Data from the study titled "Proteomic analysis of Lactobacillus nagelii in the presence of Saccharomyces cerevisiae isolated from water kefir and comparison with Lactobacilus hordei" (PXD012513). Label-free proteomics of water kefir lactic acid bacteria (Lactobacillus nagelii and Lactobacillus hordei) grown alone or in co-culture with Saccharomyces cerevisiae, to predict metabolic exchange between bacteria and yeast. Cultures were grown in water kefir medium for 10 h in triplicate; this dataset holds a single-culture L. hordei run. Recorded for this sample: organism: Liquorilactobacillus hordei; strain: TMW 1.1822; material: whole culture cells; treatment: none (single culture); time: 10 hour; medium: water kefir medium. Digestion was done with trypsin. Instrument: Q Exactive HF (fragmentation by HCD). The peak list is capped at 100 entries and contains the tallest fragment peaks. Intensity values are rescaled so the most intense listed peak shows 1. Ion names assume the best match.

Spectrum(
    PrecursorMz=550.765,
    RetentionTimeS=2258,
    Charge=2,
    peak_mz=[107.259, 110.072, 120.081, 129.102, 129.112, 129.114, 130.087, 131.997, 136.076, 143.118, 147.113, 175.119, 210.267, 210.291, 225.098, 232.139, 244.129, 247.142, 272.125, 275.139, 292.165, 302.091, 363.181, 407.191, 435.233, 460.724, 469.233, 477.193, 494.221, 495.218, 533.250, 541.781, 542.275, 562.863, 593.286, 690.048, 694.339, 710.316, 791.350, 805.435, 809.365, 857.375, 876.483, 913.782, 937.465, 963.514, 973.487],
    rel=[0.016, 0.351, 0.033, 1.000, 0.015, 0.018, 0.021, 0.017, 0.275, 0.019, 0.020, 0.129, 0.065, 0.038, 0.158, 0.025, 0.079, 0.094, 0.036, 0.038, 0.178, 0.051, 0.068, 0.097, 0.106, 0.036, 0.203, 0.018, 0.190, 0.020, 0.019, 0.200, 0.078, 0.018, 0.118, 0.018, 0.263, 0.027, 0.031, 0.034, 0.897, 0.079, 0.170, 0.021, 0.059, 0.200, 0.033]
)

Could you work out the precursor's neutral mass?
Mass (neutral) 1099.515 Da, computed as (m/z − 1.00728) × 2.

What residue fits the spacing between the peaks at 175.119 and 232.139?
They sit 57.020 apart, and that matches glycine (G) (residue mass 57.021).

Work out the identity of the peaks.
y1 +R = 175.119, y2 +G = 232.139, y3 +M = 363.181, y4 +M = 494.221, y5 +V = 593.286, y6 +T = 694.339, y7 +D = 809.365, y8 +K = 937.465, y8^2 = 469.233, b2 +YK = 292.165, b3 +D = 407.191, y4-NH3 = 477.193, y7-H2O = 791.350, y8-NH3^2 = 460.724, b2-NH3 = 275.139, internal KD = 244.129, immonium R = 129.114, immonium Y = 136.076

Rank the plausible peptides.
{"YKDTVMMGR": "99%"}

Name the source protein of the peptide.
Adenylosuccinate lyase (BSQ50_07685, A0A3S6R1J6, Liquorilactobacillus nagelii), residues 131 to 139 (not unique: other genes encoding it, 1).

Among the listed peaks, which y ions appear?
y1, y2, y3, y4, y5, y6, y7 and y8.

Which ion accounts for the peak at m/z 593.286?
The identity of the m/z 593.286 peak is y5: the last 5 residues (VMMGR), charge 1+.

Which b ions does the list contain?
b2 and b3.